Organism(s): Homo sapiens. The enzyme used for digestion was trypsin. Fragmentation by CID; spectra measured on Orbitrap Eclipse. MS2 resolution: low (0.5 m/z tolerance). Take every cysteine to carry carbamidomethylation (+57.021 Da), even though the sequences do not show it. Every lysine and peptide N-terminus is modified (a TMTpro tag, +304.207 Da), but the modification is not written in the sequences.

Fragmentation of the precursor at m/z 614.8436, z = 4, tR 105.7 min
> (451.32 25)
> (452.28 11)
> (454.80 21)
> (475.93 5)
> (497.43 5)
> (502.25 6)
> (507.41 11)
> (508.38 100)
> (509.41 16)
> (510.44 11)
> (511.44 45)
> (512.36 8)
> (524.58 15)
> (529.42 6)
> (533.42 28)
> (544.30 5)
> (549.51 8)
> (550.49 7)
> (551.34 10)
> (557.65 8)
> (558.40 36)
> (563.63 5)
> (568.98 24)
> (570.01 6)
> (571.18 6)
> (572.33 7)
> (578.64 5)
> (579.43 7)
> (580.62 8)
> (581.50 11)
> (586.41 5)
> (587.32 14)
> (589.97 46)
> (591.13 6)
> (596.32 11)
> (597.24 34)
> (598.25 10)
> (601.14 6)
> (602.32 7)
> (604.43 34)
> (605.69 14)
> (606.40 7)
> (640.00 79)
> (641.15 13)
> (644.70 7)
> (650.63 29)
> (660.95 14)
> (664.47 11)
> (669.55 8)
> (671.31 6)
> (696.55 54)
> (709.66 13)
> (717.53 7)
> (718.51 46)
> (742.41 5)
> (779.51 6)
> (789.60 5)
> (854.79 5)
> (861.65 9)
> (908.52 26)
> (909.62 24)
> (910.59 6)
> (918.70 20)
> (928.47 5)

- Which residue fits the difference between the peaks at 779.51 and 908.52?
  The residue mass of glutamate (E) is 129.04, which matches the gap of 129.01.

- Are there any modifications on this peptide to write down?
  No modification to report.

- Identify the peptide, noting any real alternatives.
  #1 FVLDEIDAALDNTNIGK | 0.99

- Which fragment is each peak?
  451.32 is y1; 508.38 is y2; 509.41 is y2 13C; 533.42 is b2-H2O or y7(2+); 551.34 is b2; 589.97 is y8(2+); 604.43 is b8(2+); 640.00 is b9(2+); 660.95 is y10(2+); 664.47 is b3; 696.55 is b10(2+); 718.51 is y11(2+); 779.51 is b4; 861.65 is b13(2+); 908.52 is b5; 918.70 is b14(2+)

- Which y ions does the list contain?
  y1, y2, y8, y10 and y11.

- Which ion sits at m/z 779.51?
  The identity of the m/z 779.51 peak is b4: the first 4 residues (FVLD), charge 1+.

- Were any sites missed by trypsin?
  None present.